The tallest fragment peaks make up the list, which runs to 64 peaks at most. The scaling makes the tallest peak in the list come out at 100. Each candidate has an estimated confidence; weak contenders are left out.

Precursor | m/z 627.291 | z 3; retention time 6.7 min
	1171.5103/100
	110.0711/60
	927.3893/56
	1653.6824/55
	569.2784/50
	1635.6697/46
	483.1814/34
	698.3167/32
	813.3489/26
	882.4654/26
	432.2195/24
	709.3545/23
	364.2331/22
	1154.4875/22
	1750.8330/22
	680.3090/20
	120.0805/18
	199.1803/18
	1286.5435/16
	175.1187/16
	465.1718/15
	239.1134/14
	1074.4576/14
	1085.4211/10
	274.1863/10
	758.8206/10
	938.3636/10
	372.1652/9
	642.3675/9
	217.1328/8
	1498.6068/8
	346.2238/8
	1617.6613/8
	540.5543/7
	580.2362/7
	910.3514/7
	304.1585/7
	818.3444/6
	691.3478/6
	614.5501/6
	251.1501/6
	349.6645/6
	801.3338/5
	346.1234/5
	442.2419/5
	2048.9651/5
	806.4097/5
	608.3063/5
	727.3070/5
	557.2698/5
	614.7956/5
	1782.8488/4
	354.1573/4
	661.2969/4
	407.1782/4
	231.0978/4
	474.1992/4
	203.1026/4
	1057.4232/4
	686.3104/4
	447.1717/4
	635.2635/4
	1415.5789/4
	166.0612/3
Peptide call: LIHTEDPFNDEHQER
Conf.: secure, 99%
Chemical formula: C80H118N24O29
Theoretical neutral mass: 1878.8497 Da
Matched intensity: 78%
Cleavages seen: 13 of 14
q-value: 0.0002
Ion assignments:
* 110.0711 = immonium H
* 120.0805 = immonium F
* 175.1187 = y1
* 199.1803 = a2
* 203.1026 = internal TE-28
* 231.0978 = internal TE
* 239.1134 = internal HT
* 251.1501 = internal IH
* 304.1585 = y2
* 346.1234 = internal TED
* 346.2238 = b3-18
* 349.6645 = y5^2
* 364.2331 = b3
* 407.1782 = y6^2
* 432.2195 = y3
* 474.1992 = internal DPFN
* 483.1814 = internal HTED
* 569.2784 = y4
* 635.2635 = y10-17^2
* 680.3090 = y5-18
* 691.3478 = b6-18
* 698.3167 = y5
* 709.3545 = b6
* 758.8206 = y12^2
* 806.4097 = b7
* 813.3489 = y6
* 818.3444 = y13-18^2
* 927.3893 = y7
* 1057.4232 = y8-17
* 1074.4576 = y8
* 1154.4875 = y9-17
* 1171.5103 = y9
* 1286.5435 = y10
* 1415.5789 = y11
* 1498.6068 = y12-18
* 1635.6697 = y13-18
* 1653.6824 = y13

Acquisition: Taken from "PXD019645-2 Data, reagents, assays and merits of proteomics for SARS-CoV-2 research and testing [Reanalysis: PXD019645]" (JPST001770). Protein digestion was performed with trypsin. Instrument used: Orbitrap Fusion Lumos.